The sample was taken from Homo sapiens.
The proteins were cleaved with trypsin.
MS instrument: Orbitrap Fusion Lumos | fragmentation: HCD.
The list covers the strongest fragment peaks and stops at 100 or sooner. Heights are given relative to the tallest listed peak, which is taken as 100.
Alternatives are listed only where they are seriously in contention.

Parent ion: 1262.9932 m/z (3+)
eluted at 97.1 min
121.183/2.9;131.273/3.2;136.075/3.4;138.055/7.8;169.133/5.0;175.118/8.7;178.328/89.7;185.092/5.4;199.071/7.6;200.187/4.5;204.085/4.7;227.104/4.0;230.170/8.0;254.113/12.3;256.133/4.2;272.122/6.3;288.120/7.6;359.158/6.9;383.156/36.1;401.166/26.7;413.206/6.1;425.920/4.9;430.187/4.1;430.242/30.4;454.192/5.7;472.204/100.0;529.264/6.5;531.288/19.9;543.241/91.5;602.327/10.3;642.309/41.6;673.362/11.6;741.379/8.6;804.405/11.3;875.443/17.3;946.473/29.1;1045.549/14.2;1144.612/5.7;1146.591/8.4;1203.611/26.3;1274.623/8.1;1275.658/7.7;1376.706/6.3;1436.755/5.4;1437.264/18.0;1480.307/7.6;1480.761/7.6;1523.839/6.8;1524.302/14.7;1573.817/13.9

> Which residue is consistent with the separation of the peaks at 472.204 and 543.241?
The step is 71.037; alanine (A) has residue mass 71.037 and matches it.

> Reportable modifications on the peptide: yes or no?
Yes, the peptide has acetylation on the N-terminus and a TMT 6/10/11-plex tag on K14.

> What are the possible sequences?
(+42.01)-AASEAAVVSSPSLK(+229.16)TDTSPVLETAGTVAAMAATPSAR
Confidence in the match: high, 99%
Alternative assignments: none close

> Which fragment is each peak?
175.118 y1
430.242 y4
531.288 y5
602.327 y6
673.362 y7
804.405 y8
875.443 y9
946.473 y10
1045.549 y11
1146.591 y12
1203.611 y13
1436.755 y27 2+
1480.307 y28 2+
185.092 b2
272.122 b3
401.166 b4
472.204 b5
543.241 b6
642.309 b7
741.379 b8
413.206 y4-NH3
254.113 b3-H2O
383.156 b4-H2O
454.192 b5-H2O
288.120 internal ASE
359.158 internal ASEA
230.170 whole tag
1437.264 y27 2+ M+1

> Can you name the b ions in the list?
b2, b3, b4, b5, b6, b7 and b8.

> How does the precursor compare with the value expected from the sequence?
Error +0.5 ppm vs. calculated m/z 1262.9926.